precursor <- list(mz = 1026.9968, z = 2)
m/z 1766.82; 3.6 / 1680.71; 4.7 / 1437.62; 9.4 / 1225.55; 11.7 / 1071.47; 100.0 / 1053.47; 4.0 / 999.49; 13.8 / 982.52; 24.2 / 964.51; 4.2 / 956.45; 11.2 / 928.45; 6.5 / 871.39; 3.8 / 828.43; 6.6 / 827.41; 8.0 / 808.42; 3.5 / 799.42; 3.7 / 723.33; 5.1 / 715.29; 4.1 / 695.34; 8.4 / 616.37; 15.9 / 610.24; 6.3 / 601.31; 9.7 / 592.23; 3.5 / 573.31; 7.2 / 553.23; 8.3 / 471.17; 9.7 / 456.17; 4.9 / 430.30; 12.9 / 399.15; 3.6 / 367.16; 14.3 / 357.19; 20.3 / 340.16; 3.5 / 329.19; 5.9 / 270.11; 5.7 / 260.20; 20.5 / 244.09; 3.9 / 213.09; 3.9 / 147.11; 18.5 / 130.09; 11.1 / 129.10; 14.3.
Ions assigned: 147.11 (y1 +K); 260.20 (y2 +L); 430.30 (y4 +GL); 616.37 (y6 +GE); 982.52 (y10); 357.19 (b3 +AER); 601.31 (b5 +PF); 827.41 (b7 +PE); 956.45 (b8 +E); 1071.47 (b9 +D); 1225.55 (b11 +PG); 1437.62 (b13 +PD); 1680.71 (b16 +GEG); 129.10 (y1-H2O); 130.09 (y1-NH3); 964.51 (y10-H2O); 340.16 (b3-NH3); 1053.47 (b9-H2O); 573.31 (a5); 928.45 (a8); 213.09 (int. DP); 244.09 (int. GEG); 270.11 (int. DPG); 367.16 (int. DPGP); 399.15 (int. EDPG); 456.17 (int. PDGEG); 471.17 (int. PEED); 553.23 (int. PGPDGE); 715.29 (int. PFPEED)
Sequence: AERPFPEEDPGPDGEGLLK, probability 0.99
Modified residues: none
Chemical formula: C90H137N23O32
Theoretical neutral mass: 2051.9800 Da
Precursor mass error: -0.5 ppm
Share of listed intensity explained: 85%
Cleavages seen: 11 of 18
Precursor neutral mass: 2051.979 Da
Order not fixed by the main ion series: A1-R3, P4-F5, P6-E7, P10-G11, P12-D13, G14-E15

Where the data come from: Sample conditions: run type: standard. Fragmentation = HCD. Material: synthetic peptides.